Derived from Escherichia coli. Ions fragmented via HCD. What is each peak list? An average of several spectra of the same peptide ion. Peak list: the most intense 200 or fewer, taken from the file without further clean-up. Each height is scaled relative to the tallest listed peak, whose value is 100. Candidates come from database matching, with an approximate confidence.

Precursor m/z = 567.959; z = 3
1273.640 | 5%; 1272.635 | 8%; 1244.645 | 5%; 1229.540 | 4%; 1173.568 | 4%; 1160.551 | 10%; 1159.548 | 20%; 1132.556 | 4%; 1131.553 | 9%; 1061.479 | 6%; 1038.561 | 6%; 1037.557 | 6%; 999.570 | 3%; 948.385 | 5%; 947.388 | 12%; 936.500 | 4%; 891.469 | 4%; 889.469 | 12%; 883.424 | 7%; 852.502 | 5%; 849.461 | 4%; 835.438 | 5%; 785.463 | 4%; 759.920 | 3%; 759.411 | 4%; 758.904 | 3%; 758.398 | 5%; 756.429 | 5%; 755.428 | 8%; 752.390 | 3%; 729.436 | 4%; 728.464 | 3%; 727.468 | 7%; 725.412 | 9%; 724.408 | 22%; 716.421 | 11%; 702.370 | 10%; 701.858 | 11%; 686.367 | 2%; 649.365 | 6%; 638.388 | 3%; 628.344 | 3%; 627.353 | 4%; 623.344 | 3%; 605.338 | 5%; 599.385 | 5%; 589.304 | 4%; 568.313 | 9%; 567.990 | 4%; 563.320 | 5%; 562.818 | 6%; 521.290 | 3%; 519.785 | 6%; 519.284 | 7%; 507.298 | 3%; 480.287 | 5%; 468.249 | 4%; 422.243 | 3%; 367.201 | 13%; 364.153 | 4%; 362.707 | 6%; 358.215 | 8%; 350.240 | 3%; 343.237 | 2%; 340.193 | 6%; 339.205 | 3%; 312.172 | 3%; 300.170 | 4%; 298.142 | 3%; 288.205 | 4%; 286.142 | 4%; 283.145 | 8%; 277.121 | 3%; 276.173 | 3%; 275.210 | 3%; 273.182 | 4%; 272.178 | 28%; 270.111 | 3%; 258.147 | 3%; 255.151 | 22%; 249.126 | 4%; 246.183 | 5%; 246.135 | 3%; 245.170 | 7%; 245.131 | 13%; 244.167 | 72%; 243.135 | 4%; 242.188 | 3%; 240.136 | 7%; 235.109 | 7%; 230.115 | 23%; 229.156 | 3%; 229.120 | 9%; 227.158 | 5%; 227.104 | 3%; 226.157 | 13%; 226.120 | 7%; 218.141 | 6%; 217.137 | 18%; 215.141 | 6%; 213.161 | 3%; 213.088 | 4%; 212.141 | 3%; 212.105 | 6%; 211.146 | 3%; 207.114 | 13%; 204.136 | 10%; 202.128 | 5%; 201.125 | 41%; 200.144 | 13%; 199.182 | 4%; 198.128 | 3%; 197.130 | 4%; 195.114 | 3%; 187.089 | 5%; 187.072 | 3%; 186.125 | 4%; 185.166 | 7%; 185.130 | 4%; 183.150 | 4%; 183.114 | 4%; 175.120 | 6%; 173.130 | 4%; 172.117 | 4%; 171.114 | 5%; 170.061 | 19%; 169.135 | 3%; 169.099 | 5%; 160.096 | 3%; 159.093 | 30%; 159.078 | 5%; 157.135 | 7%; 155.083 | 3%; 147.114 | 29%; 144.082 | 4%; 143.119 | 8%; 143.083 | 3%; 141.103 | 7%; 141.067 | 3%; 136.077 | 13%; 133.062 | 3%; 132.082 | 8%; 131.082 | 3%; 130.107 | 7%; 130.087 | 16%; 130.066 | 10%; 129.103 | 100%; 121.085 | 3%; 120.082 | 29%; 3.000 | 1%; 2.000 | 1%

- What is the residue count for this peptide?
  It has 15 residues.

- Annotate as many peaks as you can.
  129.103: y1-18; 244.167: y2; 159.093: imm W; 147.114: y1; 272.178: a2; 230.115: int GTA; 130.087: y1-17; 226.157: y2-18; 701.858: y13^2; 702.370: y13^2 M+1; 1131.553: b10; 245.170: y2 M+1; 130.107: y1-18 M+1; 212.105: int GTA-18; 758.398: y14^2; 227.158: y2-18 M+1; 1244.645: y11; 468.249: y13^3; 1132.556: b10 M+1; 1229.540: b11-17; 759.411: y14^2 M+2; 273.182: a2 M+1; 300.170: b2; 758.904: y14^2 M+1; 521.290: y9-17^2; 160.096: imm W M+1; 759.920: y14^2 M+3; 343.237: y3

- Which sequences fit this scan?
  WLGTADRMEADLVPK
Posterior probability: 99%